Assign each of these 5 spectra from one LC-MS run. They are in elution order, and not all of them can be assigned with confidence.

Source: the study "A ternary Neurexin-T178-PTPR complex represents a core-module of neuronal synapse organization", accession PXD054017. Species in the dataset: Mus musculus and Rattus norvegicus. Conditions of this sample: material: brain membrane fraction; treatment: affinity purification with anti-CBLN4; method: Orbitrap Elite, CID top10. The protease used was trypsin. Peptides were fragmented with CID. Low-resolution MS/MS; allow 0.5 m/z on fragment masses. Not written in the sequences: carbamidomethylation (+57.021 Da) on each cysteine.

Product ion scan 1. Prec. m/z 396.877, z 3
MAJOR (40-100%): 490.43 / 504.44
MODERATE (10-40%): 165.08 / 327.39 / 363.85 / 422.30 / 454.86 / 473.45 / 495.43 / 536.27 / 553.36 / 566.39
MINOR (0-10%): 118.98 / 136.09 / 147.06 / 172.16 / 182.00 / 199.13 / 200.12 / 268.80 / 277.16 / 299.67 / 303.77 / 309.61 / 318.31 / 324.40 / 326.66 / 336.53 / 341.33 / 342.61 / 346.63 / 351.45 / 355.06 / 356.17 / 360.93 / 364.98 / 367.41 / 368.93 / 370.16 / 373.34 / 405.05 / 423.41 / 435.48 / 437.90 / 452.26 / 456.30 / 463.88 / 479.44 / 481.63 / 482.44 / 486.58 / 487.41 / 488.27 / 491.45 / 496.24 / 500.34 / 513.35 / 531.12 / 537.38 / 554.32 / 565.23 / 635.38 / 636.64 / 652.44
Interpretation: none found

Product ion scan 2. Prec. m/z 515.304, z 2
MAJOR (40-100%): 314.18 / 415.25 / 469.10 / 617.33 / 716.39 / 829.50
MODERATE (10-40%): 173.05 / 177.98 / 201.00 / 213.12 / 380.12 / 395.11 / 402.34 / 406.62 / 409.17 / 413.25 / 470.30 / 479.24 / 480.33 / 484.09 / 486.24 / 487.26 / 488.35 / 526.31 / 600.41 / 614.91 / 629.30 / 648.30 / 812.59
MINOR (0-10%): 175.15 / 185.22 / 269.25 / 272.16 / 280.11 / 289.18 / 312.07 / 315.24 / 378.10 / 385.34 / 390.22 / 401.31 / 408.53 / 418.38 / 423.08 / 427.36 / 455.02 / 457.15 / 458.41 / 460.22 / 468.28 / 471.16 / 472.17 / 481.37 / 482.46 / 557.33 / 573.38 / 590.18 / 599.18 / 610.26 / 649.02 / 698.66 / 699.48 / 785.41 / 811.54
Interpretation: LSLTVLGGNR
ID confidence: toss-up, 50%
Fragment ions:
a(2): 173.05
y(1): 175.15
b(2): 201.00
y(2)-NH3: 272.16
y(2): 289.18
b(3): 314.18
b(4): 415.25
y(7): 716.39
y(8): 829.50

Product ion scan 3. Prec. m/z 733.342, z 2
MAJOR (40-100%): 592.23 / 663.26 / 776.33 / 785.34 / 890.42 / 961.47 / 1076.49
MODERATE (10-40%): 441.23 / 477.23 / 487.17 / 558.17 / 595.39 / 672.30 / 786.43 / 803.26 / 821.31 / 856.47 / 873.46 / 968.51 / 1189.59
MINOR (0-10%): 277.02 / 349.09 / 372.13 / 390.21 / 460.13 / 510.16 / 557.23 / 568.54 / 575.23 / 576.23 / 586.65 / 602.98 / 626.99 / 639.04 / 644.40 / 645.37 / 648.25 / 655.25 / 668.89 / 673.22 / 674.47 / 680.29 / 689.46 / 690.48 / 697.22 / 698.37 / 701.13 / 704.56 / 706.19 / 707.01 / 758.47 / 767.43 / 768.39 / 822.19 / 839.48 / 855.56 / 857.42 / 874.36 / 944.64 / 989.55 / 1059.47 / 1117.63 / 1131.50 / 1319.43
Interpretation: none found

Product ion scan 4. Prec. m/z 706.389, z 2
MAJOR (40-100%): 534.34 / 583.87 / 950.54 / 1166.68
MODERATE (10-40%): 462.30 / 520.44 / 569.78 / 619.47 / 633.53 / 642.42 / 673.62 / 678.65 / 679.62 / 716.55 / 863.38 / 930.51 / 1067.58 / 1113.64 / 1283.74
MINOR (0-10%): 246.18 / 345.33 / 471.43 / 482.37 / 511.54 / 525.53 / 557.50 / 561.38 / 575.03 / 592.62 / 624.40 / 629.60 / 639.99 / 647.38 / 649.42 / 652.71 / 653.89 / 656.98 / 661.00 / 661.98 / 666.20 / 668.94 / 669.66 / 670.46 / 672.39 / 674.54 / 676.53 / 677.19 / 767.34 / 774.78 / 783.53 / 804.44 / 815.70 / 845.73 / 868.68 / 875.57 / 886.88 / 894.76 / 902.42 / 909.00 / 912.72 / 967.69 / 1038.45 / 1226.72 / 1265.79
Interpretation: KGIYSFSFHVVK
ID confidence: near certain, 99%
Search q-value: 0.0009; Residues whose order the peaks leave open: none
Fragment ions:
y(2): 246.18
y(3): 345.33
b(4): 462.30
y(4): 482.37
b(9)^2: 534.34
y(9)^2: 557.50
b(10)^2: 583.87
b(11)^2 or y(11)-H2O^2: 633.53
y(11)^2: 642.42
y(6): 716.55
b(7): 783.53
y(7): 863.38
b(8): 930.51
y(8): 950.54
b(9): 1067.58
y(9): 1113.64
b(10): 1166.68
y(10): 1226.72
b(11): 1265.79
y(11): 1283.74

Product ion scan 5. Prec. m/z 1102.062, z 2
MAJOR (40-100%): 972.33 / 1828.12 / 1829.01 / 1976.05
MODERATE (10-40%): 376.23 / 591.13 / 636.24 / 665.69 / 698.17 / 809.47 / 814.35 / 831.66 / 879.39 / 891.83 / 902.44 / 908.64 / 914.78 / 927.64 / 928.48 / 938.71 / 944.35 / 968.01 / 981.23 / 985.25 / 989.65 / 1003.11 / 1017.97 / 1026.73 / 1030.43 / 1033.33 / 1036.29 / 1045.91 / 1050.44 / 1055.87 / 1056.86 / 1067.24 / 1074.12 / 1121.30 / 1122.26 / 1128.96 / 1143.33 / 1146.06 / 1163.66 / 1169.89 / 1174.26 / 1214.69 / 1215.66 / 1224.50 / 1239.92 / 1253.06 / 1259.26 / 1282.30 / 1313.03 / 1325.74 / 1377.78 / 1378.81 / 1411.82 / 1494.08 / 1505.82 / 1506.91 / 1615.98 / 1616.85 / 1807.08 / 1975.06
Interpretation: GNLLGGWQYSTFSGFLVFPL
ID confidence: very likely, 90%
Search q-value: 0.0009; Residues whose order the peaks leave open: G1-W7, S10-T11, G14-F15, L16-V17, P19-L20
Fragment ions:
y(3): 376.23
b(8)-NH3: 809.47
y(8): 879.39
b(9)-NH3: 972.33
b(9): 989.65
y(9): 1026.73
y(11): 1214.69
y(12): 1377.78
y(12) iso1: 1378.81
b(13): 1411.82
y(13): 1505.82
b(15): 1615.98
b(15) iso1: 1616.85
b(17): 1828.12
b(18): 1975.06